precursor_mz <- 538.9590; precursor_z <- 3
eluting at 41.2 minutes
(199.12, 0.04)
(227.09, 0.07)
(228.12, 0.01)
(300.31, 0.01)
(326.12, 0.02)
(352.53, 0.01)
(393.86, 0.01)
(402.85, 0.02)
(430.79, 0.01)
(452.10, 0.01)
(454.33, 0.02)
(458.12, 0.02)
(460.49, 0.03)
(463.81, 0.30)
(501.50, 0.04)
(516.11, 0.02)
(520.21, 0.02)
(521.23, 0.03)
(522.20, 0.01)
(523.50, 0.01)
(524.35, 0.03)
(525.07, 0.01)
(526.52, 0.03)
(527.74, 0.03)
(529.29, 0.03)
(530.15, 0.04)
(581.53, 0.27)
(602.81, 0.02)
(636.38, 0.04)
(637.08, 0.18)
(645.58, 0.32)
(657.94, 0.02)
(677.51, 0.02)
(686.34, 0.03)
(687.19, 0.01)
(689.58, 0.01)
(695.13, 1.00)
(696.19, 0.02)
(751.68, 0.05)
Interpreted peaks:
199.12 a2+
227.09 b2+
402.85 y7++
460.49 y8++
463.81 y12+++
524.35 y9++
581.53 y10++
636.38 y11-H2O++
637.08 y11-NH3++
645.58 y11++
695.13 y12++
Candidates:
1. LLVQNQDEMLKAGR - 0.99
Elemental formula: C68H119N21O22S | Precursor error: -0.5 ppm | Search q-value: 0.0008

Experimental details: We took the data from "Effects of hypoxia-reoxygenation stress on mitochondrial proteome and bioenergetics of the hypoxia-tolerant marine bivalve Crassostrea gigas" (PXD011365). Species: Magallana gigas. Experimental condition: material: gill mitochondria. Protein digestion was performed with trypsin. MS2 fragmentation method: CID. MS2 resolution: low (0.5 m/z tolerance).